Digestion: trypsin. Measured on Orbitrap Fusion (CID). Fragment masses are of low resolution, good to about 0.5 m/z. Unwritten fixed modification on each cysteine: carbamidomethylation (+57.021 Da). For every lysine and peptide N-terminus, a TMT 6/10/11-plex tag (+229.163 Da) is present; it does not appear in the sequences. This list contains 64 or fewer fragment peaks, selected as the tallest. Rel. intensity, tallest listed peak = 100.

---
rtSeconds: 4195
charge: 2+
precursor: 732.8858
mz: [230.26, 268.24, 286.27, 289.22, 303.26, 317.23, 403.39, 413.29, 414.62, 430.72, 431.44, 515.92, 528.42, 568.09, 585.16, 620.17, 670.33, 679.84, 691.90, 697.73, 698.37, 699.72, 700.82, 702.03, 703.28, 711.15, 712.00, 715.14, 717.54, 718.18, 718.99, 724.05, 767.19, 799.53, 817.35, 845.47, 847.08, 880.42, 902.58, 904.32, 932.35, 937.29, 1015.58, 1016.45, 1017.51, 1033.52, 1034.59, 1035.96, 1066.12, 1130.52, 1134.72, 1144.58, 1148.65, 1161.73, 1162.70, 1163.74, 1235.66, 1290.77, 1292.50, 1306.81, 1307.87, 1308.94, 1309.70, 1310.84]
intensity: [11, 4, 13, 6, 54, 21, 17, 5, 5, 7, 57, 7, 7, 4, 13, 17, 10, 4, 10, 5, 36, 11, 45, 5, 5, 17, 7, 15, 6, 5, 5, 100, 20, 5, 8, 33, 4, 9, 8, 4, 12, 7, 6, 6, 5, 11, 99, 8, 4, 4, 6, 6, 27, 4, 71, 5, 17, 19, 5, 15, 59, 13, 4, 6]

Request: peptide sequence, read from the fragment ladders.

At charge 2+, a precursor m/z of 732.8858 gives a neutral mass of 1463.757 Da.

y ladder as read from the C-terminus, with water plus a proton (19.018) as the base:
y2 303.26: +284.24 = a gap that could be F + H, or H + M(+15.99), or Q + R
y ion 620.17: +316.91 = a gap that could be M + W
y ion 767.19: +147.02 = F
y ion 880.42: +113.23 = L/I
y ion 1034.59: +154.17 = a gap that could be G + P
y ion 1148.65: +114.06 = N
From the end of the y ladder to the whole peptide (MH+): 316.11 = S with the terminal +229.16

b ladder, read from the N-terminal end, beginning with a proton (1.007):
b1 317.23: +316.22 = S with the terminal +229.16
b2 431.44: +114.21 = N
b3 528.42: +96.98 = P
b4 585.16: +56.74 = G
b5 698.37: +113.21 = L/I
b6 845.47: +147.10 = F
b7 932.35: +86.88 = S
b8 1033.52: +101.17 = T
b9 1162.70: +129.18 = E
b10 1290.77: +128.07 = Q
What remains between the final b ion and the whole peptide (MH+, less water)? 155.98 = R

Answer: the peptide is SNPGLFSTEQR, with calculated mass 1463.757 Da. Note that the steps do not separate L from I.

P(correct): 0.99
Fragment annotation: 303.26 y(2); 620.17 y(5); 767.19 y(6); 880.42 y(7); 1034.59 y(9); 1148.65 y(10); 317.23 b(1); 431.44 b(2); 528.42 b(3); 585.16 b(4); 698.37 b(5); 845.47 b(6); 932.35 b(7); 1033.52 b(8); 1162.70 b(9); 1290.77 b(10); 286.27 y(2)-NH3; 1130.52 y(10)-H2O; 413.29 b(2)-H2O; 1015.58 b(8)-H2O; 1144.58 b(9)-H2O; 289.22 a(1); 403.39 a(2); 670.33 a(5); 724.05 p-H2O^2+; 1163.74 b(9) 13C